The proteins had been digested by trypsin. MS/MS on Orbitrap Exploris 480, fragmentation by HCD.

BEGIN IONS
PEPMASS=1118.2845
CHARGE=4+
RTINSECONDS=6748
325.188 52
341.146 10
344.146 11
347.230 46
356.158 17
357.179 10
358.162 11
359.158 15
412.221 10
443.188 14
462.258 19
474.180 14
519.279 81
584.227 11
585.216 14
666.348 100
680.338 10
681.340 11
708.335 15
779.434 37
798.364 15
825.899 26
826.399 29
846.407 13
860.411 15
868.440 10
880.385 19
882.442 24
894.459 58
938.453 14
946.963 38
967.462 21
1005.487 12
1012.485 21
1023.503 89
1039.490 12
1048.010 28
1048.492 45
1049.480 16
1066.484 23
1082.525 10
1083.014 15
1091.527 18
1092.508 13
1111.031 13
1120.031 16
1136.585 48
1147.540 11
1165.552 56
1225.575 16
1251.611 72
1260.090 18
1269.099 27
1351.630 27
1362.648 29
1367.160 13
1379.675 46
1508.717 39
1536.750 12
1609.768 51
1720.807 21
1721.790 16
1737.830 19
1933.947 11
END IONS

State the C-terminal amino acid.
K, that is, lysine.

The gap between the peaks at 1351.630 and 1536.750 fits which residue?
Subtraction gives 185.120, which matches the residue mass of lysine (K) with carbamidomethylation (185.116).

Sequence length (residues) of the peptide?
40 residues.

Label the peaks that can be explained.
int. PVQ	325.188
int. QTE-H2O	341.146
b3	344.146
y3	347.230
int. SGPN	356.158
int. NIE	357.179
int. DIE	358.162
int. QTE	359.158
int. SPVQ	412.221
y4	462.258
y5	519.279
y6	666.348
a6	680.338
y12-H2O²⁺	681.340
b6	708.335
y7	779.434
b14²⁺	825.899
b14²⁺ M+1	826.399
b23³⁺	846.407
y15-H2O²⁺	860.411
b8	880.385
b15²⁺	882.442
y8	894.459
b16-NH3²⁺	938.453
b16²⁺	946.963
y9-H2O	1005.487
b17²⁺	1012.485
y9	1023.503
b18-NH3²⁺	1039.490
b18²⁺	1048.010
b10	1066.484
b19-H2O²⁺	1082.525
b19-NH3²⁺	1083.014
b19²⁺	1091.527
b20-H2O²⁺	1111.031
b20²⁺	1120.031
y10	1136.585
b11-H2O	1147.540
b11	1165.552
b22²⁺	1225.575
y11	1251.611
b23-H2O²⁺	1260.090
b23²⁺	1269.099
b12	1351.630
y12-NH3	1362.648
b25²⁺	1367.160
y12	1379.675
y13	1508.717
b13	1536.750
y14	1609.768
y15-NH3	1720.807
y15	1737.830
y17	1933.947

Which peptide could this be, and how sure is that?
EVDINHGDSVVWK(cam)NIEMASGPNSPVQTEQDIEDIFGDSLK, 90%

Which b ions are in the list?
b3, b6, b8, b10, b11, b12, b13, b14, b15, b16, b17, b18, b19, b20, b22, b23 and b25.

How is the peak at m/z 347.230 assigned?
Peak at m/z 347.230, assigned y3: the last 3 residues (SLK), charge 1+.